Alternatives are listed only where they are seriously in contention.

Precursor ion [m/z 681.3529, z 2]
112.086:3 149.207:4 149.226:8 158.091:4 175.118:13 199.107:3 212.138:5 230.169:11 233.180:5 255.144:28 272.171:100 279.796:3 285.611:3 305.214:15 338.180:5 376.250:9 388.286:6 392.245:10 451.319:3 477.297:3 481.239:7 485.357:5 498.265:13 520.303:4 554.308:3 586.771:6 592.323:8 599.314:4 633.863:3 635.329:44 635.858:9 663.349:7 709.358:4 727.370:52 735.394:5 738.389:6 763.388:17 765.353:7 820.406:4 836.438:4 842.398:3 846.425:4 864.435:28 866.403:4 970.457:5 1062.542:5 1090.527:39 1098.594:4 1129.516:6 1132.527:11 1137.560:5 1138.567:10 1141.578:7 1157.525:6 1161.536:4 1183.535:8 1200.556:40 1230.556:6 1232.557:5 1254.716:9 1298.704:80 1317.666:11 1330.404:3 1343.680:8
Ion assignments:
y1 +R 175.12
y2 +P 272.17
y4 +PE 498.27
y5 +T 599.31
y6 +Q 727.37
y7 +D 842.40
y8 +Q 970.46
b1 +[TMTpro]-S 392.25
b2 +Q 520.30
b3 +D 635.33
b4 +Q 763.39
b5 +T 864.44
b7 +PE 1090.53
y1-17 158.09
y2-17 255.14
y4-17 481.24
y6-18 709.36
b5-18 846.43
a4 735.39
a5 836.44
a7 1062.54
int TP 199.11
imm(R-17) 112.09
whole tag 305.21
Call: [TMTpro]-SQDQTPEPR (confidence 0.99)
Modifications: a TMTpro tag on the N-terminus
Calculated monoisotopic mass: 1360.6907 Da
Share of listed intensity explained: 54%
Bond coverage: 7 of 8
From protein: Cardiomyopathy-associated protein 5 (Cmya5, Q70KF4)
Taxon: Mus musculus
Observed mass: 1360.691 Da
Stretches of unproven order: P6-E7

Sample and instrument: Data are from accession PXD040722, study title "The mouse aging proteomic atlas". Source species: Mus musculus. Experimental condition: strain: C57BL/6J; genotype: wild type; mixed in run: ages 6, 15, 24 and 30 months. The sample was digested using trypsin. Instrument: Orbitrap Fusion Lumos.